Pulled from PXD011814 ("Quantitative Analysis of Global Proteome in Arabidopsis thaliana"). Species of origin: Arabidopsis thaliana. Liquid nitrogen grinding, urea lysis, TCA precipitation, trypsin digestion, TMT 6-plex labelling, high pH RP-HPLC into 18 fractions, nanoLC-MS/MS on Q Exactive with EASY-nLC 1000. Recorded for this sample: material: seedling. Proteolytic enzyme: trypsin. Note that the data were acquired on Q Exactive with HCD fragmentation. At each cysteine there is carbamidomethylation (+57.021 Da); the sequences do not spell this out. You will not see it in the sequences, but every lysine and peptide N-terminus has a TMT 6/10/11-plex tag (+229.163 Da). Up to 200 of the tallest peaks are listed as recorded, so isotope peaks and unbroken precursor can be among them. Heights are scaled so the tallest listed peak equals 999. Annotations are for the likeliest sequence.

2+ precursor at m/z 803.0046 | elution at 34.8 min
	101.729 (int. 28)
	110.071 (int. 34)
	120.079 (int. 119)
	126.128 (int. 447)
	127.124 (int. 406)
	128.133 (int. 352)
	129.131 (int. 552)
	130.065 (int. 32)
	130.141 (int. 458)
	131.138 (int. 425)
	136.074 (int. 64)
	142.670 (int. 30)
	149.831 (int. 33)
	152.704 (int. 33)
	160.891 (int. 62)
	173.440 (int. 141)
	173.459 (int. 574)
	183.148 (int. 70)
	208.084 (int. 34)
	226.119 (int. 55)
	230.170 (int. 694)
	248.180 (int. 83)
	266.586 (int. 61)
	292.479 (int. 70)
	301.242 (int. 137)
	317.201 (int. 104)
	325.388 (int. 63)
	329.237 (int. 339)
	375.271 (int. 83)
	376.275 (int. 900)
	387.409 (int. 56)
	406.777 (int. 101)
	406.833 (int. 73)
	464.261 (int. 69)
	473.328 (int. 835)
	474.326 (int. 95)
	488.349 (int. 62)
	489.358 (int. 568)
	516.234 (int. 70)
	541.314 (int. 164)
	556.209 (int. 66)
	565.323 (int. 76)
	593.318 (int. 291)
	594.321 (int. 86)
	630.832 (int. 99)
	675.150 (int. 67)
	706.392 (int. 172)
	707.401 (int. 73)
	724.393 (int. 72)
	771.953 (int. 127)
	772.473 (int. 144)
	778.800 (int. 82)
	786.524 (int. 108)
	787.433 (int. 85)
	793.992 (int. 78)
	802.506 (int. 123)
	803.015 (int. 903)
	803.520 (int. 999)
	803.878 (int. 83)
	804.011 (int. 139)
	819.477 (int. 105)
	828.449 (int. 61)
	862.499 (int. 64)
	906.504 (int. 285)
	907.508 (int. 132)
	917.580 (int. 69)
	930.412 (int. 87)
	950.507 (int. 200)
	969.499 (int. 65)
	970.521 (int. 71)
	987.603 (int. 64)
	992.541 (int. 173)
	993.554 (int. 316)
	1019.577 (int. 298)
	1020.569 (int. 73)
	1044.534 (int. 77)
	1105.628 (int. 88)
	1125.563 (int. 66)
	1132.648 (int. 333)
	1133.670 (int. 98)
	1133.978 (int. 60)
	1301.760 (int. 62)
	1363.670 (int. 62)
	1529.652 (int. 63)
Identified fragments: 120.08 (F immonium), 126.13 (tag reporter), 127.12 (tag reporter), 128.13 (tag reporter), 129.13 (tag reporter), 130.14 (tag reporter), 131.14 (tag reporter), 230.17 (whole tag), 317.20 (b1), 376.28 (y1), 464.26 (b2), 473.33 (y2), 565.32 (a3), 593.32 (b3), 594.32 (b3 M+1), 706.39 (b4), 707.40 (b4 M+1), 786.52 (y5), 793.99 (prec-H2O^2), 819.48 (b5), 906.50 (b6), 907.51 (b6 M+1), 1019.58 (b7)
Proposed sequence: SFELLSLLPK (99%)
Explained intensity: 46%
Bond coverage: 9 of 9
Order not shown by the fragments: none